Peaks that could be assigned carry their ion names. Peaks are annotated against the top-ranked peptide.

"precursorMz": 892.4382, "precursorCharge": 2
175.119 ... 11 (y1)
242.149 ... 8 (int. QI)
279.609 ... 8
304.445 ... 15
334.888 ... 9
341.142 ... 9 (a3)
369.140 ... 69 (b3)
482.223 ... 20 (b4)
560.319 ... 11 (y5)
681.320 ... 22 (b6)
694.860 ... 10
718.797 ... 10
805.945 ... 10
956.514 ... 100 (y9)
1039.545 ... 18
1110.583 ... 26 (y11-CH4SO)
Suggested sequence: (-17.03)-QEQIQAM(+15.99)PLADSQAVR 90%
Modified residues: cyclisation to pyroglutamate on the N-terminus and oxidation on M7
Molecular formula: C74H122N22O27S
Backbone bonds with an ion: 6 of 15
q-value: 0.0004
Protein: Plectin (PLEC, Q15149)
Position in protein: 1367-1382
Organism: Homo sapiens
Measured neutral mass: 1782.862 Da
Residues the ladder does not order: Q1-Q3, Q5-A6, P8-D11, S12-V15

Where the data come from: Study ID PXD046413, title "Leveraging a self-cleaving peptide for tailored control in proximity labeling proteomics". This one is from Homo sapiens. Sample details: material: cells; extract: streptavidin pull-down of biotinylated proteins. The proteins underwent trypsin digestion. Recorded on Q Exactive HF. Fragment peaks have been charge-reduced to 1+ wherever their charge could be determined.